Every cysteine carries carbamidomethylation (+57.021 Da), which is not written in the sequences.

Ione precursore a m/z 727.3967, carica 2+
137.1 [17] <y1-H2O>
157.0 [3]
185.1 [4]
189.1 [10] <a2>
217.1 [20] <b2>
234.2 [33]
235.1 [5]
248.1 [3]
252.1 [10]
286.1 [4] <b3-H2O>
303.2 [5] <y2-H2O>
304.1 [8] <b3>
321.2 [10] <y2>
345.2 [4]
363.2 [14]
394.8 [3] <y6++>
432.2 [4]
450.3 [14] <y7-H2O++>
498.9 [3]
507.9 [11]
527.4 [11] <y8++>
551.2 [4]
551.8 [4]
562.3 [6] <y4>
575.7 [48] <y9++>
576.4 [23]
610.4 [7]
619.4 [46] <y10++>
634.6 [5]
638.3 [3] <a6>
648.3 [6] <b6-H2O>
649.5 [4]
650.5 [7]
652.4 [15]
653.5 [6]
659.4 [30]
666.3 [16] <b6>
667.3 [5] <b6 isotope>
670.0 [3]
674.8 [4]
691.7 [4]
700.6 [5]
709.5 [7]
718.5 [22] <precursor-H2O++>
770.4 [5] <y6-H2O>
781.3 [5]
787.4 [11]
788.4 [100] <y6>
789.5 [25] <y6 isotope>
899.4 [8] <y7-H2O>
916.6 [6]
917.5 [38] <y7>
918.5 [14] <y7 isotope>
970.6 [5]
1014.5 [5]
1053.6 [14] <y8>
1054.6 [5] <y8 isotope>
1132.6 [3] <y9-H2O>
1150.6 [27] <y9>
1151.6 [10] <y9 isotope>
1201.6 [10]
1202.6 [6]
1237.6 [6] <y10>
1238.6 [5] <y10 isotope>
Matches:
1. SESPK(+8.01)EPEQLR(+10.01)K(+8.01) (high, 99%)
Theoretical neutral mass: 1452.7783 Da; Precursor mass error: +0.4 ppm; Cleavages seen: 7 of 11; Order taken from the database: S1-E2, P7-E8, Q9-L10, R11-K12

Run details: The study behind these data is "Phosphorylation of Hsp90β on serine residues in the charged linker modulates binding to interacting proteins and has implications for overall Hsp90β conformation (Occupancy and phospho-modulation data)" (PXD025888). The origin of the sample is Homo sapiens. The instrument in this experiment was Orbitrap Fusion. Expect fragment mass errors of up to 0.5 m/z.